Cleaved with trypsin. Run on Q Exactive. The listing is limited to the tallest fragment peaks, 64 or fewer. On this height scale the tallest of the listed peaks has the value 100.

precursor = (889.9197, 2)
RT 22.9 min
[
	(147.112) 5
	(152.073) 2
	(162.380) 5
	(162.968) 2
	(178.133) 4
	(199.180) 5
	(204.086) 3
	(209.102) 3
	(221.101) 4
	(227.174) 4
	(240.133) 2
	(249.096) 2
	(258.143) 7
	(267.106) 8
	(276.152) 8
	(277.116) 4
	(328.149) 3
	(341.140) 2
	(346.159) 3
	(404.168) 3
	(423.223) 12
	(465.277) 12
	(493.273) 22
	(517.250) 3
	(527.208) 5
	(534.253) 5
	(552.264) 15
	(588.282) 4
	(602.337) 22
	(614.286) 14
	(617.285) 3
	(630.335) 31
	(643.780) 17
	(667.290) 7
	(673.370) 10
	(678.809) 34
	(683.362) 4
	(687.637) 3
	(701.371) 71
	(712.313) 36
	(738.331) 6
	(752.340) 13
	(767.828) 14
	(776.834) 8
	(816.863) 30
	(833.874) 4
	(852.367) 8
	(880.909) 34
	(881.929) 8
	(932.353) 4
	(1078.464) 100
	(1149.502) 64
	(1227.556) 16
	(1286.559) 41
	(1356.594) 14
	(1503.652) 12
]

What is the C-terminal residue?
Lysine (K)

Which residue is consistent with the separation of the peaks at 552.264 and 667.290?
The match is aspartate (D): gap 115.026, residue mass 115.027.

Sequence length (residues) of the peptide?
A total of 15 residues.

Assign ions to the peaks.
147.112: y1 | 199.180: a2 | 209.102: internal HA | 227.174: b2 | 249.096: internal EH-H2O | 258.143: y2-H2O | 267.106: internal EH | 276.152: y2 | 277.116: internal EF | 346.159: internal HHA | 404.168: internal EHH | 423.223: y3 | 465.277: a4 | 493.273: b4 | 517.250: internal LEHH | 527.208: internal PENAD | 534.253: y4-H2O | 552.264: y4 | 602.337: a5 | 614.286: b11^2 | 630.335: b5 | 643.780: y11^2 | 667.290: y5 | 673.370: a6 | 678.809: b12^2 | 683.362: b6-H2O | 701.371: b6 | 712.313: y12^2 | 738.331: y6 | 752.340: b13^2 | 767.828: y13-H2O^2 | 776.834: y13^2 | 816.863: b14^2 | 852.367: y7 | 880.909: parent-H2O^2 | 1078.464: y9 | 1149.502: y10 | 1227.556: b11 | 1286.559: y11 | 1356.594: b12

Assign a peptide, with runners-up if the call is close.
* LLEHHAPENADEFEK (prob. 0.99)